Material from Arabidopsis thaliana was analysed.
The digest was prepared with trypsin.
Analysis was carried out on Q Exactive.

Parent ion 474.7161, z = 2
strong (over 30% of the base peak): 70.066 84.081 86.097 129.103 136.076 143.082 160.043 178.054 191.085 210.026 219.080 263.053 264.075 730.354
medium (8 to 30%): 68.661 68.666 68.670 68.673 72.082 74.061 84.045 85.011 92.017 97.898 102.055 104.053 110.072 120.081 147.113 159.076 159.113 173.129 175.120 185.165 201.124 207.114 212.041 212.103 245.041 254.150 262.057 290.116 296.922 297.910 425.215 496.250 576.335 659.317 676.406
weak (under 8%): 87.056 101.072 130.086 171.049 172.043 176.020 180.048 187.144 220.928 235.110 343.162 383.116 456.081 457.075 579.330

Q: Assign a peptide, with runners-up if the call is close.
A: SMAYAYSR
How sure: 0.99
Also possible: nothing close

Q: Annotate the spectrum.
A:
- 175.120: y1
- 425.215: y3
- 496.250: y4
- 659.317: y5
- 730.354: y6
- 219.080: b2
- 290.116: b3
- 191.085: a2
- 104.053: immonium M
- 136.076: immonium Y

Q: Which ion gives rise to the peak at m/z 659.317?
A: At m/z 659.317: y5, corresponding to the last 5 residues (YAYSR), charge 1+.

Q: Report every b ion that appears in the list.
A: b2 and b3.

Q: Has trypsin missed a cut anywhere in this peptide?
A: No missed cleavages.

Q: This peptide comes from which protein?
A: Protein IQ-DOMAIN 14 (IQD14, Q8LPG9), residues 438 to 445 (other genes whose proteins hold it: 3).